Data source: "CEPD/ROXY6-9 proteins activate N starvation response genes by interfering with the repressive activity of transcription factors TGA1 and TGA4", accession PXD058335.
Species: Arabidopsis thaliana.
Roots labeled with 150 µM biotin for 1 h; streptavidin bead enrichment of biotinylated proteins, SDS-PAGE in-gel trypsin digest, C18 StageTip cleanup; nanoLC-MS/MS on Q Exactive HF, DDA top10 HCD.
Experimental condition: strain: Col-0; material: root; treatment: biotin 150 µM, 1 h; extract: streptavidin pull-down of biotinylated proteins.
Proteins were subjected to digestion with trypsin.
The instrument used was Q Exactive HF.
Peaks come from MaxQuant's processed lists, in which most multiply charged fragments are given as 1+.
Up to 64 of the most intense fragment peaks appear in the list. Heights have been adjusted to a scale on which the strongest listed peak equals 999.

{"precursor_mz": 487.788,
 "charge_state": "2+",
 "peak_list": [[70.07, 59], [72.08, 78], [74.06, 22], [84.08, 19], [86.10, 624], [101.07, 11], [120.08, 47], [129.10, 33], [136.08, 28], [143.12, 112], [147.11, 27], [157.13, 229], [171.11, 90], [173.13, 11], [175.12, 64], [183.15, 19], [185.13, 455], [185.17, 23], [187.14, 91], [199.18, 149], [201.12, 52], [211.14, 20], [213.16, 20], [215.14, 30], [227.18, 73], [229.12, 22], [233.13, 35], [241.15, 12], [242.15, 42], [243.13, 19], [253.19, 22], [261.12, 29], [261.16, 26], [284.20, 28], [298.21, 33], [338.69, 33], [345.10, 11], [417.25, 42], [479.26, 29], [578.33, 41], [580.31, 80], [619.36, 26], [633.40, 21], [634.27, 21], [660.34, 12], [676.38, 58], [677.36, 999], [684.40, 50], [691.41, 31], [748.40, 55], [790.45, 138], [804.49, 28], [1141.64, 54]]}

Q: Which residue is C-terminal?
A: Arginine, R.

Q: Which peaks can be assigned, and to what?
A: 175.12 -> y1+, 417.25 -> y3+, 580.31 -> y4+, 677.36 -> y5+, 790.45 -> y6+, 185.13 -> b2+, 298.21 -> b3+, 660.34 -> y5-NH3+, 157.13 -> a2+, 183.15 -> int LP-CO, 199.18 -> int LL-CO, 211.14 -> int LP, 215.14 -> int LQ(deam)-CO, 227.18 -> int LL, 233.13 -> int PY-CO, 243.13 -> int LQ(deam), 261.12 -> int PY, 70.07 -> P immonium, 86.10 -> L/I immonium, 136.08 -> Y immonium

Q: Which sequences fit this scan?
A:
1. ALLPYLQ(deam)R [near certain, 98%]

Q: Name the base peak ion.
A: mz=677.36; ion=y5+; description=the last 5 residues (PYLQR), charge 1+

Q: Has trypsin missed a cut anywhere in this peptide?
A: No missed sites.

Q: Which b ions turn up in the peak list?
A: b2 and b3.